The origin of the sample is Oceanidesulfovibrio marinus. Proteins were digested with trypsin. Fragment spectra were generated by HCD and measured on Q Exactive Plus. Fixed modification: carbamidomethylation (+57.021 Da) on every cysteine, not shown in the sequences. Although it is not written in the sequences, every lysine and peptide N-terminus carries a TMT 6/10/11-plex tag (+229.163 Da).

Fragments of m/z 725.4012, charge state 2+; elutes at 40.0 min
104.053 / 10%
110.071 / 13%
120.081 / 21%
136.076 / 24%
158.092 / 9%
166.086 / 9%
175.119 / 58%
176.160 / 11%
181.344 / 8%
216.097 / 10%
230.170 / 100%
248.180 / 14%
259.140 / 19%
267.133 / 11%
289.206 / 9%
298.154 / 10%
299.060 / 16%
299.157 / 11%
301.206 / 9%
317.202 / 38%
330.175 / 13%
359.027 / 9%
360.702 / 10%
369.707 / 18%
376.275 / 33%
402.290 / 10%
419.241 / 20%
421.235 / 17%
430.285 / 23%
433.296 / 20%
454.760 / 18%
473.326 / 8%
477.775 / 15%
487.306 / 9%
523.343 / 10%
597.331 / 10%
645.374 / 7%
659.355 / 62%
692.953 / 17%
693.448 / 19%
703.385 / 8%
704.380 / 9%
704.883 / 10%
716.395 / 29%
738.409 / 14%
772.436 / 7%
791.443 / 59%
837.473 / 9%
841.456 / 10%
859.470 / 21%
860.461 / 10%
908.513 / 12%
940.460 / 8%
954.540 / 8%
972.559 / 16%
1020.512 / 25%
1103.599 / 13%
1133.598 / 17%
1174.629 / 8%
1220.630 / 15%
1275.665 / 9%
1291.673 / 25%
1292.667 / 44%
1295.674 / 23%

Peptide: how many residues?
Residues: 12.

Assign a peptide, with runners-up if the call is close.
{"SLGGDLSLMATR": "99%"}

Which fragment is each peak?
{"104.053": "imm M", "158.092": "y1-NH3", "175.119": "y1", "230.170": "intact tag", "259.140": "y2-NH3", "289.206": "a1", "317.202": "b1", "330.175": "y3-NH3", "402.290": "a2", "430.285": "b2", "487.306": "b3", "659.355": "b5", "716.395": "parent-H2O^2", "772.436": "b6", "791.443": "y7", "841.456": "b7-H2O", "859.470": "b7", "954.540": "b8-H2O", "972.559": "b8", "1020.512": "y10", "1103.599": "b9", "1133.598": "y11", "1174.629": "b10"}

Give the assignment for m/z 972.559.
m/z 972.559: b8, the first 8 residues (SLGGDLSL), charge 1+.

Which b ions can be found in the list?
b1, b2, b3, b5, b6, b7, b8, b9 and b10.

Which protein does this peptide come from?
Sensory/regulatory protein RpfC (DQK91_09240, A0A6P1ZGW1), residues 266 to 277 (not unique: other genes encoding it, 1).

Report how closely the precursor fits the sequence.
Referenced to the computed m/z of 725.4003, the error is +1.3 ppm.